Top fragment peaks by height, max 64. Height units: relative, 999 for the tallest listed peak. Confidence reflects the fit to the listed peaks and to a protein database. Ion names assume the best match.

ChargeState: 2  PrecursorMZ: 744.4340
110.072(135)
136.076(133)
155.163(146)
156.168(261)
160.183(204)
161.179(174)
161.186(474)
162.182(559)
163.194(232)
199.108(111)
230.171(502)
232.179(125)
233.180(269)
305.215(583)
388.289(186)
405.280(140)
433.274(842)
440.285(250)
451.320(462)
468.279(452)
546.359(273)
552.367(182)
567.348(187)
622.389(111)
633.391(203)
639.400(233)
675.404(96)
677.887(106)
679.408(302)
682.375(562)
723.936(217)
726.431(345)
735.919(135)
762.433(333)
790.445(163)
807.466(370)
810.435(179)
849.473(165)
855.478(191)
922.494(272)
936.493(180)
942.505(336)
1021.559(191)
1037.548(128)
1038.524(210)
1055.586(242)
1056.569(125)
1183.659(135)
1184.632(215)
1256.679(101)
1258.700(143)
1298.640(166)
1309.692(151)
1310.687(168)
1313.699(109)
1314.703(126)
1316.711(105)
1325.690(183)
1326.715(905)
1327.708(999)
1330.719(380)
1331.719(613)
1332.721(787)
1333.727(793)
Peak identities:
305.215,whole tag
405.280,a1
433.274,b1
451.320,y1
546.359,b2
552.367,y2
633.391,b3
639.400,y3
726.431,y4
735.919,precursor-NH3^2
762.433,b4
849.473,b5
855.478,y5
936.493,b6
942.505,y6
1037.548,b7
1055.586,y7
Rank 1: (+304.21)-QLSESSTK(+304.21), 0.99
Chemical formula: C51[13C]14H112N12[15N]4O22
Calculated monoisotopic mass: 1486.8488 Da
Intensity explained: 27%
Bond coverage: 7 of 7
Source protein: Rab11 family-interacting protein 1 (RAB11FIP1, Q6WKZ4)
Location: 380-387
Taxon: Homo sapiens
Residues the ladder does not order: none

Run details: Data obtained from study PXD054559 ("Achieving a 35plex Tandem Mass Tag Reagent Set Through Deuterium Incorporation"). This one is from Homo sapiens. Sample conditions: material: cells. Proteolysis: trypsin. Fragmentation was done with HCD.